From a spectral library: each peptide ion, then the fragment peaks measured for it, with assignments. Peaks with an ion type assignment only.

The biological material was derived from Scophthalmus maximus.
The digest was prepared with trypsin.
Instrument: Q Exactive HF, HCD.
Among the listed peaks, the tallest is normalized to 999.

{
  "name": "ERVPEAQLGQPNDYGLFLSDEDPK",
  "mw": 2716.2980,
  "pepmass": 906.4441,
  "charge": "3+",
  "msms": [[120.081,208,"Imm-F"],[129.102,243,"y1-H2O"],[136.076,194,"Imm-Y"],[147.112,123,"y1"],[173.129,166,"LS-CO internal"],[201.124,125,"LS internal"],[212.103,136,"PN internal"],[244.165,497,"y2"],[327.131,317,"PND internal"],[405.710,136,"b7 2+"],[611.313,139,"b5"],[682.356,128,"b6"],[690.292,262,"y6"],[792.391,104,"b7-H2O"],[803.377,260,"y7"],[805.371,296,"y14 2+"],[810.414,531,"b7"],[900.442,154,"p-H2O 3+"],[923.494,161,"b8"],[950.451,348,"y8"],[980.512,225,"b9"],[1063.538,117,"y9"],[1108.572,999,"b10"],[1120.546,303,"y10"],[1283.615,98,"y11"],[1398.634,95,"y12"],[1609.752,322,"y14"]]
}
Assignment confidence: very strong

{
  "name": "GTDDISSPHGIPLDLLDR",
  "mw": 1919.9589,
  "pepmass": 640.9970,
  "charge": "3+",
  "msms": [[131.081,446,"a2"],[141.066,224,"b2-H2O"],[159.077,373,"b2"],[175.119,178,"y1"],[235.120,91,"PH internal"],[256.093,171,"b3-H2O"],[371.120,96,"b4-H2O"],[389.130,159,"b4"],[421.242,177,"y7 2+"],[516.317,151,"y4"],[574.827,193,"y10 2+"],[614.346,109,"y11-H2O 2+"],[623.350,273,"y11 2+"],[631.338,112,"y5"],[634.989,101,"p-H2O 3+"],[666.865,100,"y12 2+"],[710.383,486,"y13 2+"],[766.925,241,"y14 2+"],[824.438,317,"y15 2+"],[841.479,999,"y7"],[881.954,529,"y16 2+"],[1011.582,303,"y9"],[1148.652,90,"y10"],[1245.685,122,"y11"]]
}
Assignment confidence: very strong

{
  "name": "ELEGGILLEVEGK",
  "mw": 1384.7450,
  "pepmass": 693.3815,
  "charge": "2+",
  "msms": [[129.102,336,"y1-H2O"],[147.113,190,"y1"],[204.135,242,"y2"],[215.139,999,"a2"],[225.124,347,"b2-H2O"],[243.133,457,"b2"],[244.093,163,"EGG internal"],[333.178,202,"y3"],[432.241,191,"y4"],[468.206,279,"b5-H2O"],[561.290,393,"y5"],[581.298,221,"b6-H2O"],[674.372,590,"y6"],[684.366,149,"p-H2O 2+"],[787.462,979,"y7"],[900.534,165,"y8"],[957.567,292,"y9"],[1014.588,790,"y10"],[1125.609,133,"y11-H2O"],[1143.627,655,"y11"]]
}
Assignment confidence: very strong

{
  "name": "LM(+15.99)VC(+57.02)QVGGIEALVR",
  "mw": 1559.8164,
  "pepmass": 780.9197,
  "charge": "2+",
  "msms": [[175.119,178,"y1"],[197.128,182,"b2-CH4SO"],[261.126,544,"b2"],[274.188,67,"y2"],[360.197,182,"b3"],[388.163,94,"VC(+57.02)Q internal"],[458.309,67,"y4"],[587.357,102,"y5"],[648.289,116,"b5"],[747.356,116,"b6"],[748.914,138,"p-CH4SO 2+"],[757.463,135,"y7"],[814.478,999,"y8"],[913.547,424,"y9"],[1041.607,314,"y10"],[1201.636,529,"y11"],[1300.702,574,"y12"]]
}
Assignment confidence: very strong